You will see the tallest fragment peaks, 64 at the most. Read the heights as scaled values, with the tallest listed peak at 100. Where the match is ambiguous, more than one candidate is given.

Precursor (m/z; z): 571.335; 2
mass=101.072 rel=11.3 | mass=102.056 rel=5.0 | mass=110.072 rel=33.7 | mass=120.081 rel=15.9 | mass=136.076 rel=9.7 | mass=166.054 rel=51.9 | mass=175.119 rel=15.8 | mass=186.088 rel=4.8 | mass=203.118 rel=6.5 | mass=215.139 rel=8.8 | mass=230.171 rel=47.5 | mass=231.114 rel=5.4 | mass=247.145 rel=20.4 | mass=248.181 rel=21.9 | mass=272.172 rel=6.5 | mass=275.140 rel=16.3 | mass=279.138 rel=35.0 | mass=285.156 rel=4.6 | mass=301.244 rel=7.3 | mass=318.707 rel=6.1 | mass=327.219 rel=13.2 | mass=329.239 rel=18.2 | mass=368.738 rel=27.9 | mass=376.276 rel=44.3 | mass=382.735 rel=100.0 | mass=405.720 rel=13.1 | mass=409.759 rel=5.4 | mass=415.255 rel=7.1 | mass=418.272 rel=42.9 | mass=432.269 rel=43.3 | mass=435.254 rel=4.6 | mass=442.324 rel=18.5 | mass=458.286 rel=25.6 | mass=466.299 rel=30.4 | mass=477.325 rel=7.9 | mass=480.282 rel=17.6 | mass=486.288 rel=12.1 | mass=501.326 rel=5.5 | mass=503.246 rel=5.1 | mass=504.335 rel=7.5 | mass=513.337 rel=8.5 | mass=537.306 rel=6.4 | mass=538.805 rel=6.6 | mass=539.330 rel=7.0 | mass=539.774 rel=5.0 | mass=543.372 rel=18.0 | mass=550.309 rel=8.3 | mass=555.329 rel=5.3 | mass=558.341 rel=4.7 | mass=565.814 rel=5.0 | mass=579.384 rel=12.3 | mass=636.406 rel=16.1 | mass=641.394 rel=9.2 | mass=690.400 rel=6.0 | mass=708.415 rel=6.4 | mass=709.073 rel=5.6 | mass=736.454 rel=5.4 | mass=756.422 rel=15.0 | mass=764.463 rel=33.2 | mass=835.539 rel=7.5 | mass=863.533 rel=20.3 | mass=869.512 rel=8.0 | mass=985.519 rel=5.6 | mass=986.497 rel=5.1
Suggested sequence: [TMT6plex]-VHIGQVIM[Oxidation], tentative, 50% or [TMT6plex]-VHLGQVIM[Oxidation], tentative, 50%
Ions assigned under the best match: immonium Q = 101.072 | y1-CH4SO+ = 102.056 | immonium H = 110.072 | y1+ = 166.054 | internal-GQ = 186.088 | y2-CH4SO+ = 215.139 | whole tag = 230.171 | y2+ = 279.138 | internal-GQV = 285.156 | a1+ = 301.244 | b4++ = 318.707 | b1+ = 329.239 | b5++ = 382.735 | b6++ = 432.269 | b2+ = 466.299 | b3+ = 579.384 | b4+ = 636.406 | b5+ = 764.463 | a6+ = 835.539 | b6+ = 863.533

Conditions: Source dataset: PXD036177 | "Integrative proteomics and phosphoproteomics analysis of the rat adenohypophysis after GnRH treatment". Material from Rattus norvegicus was analysed. The sample: material: adenohypophysis; multiplexed conditions: negative control and GnRH (gonadorelin) treated. The sample was digested using trypsin. Fragment spectra were generated by HCD and measured on Q Exactive HF.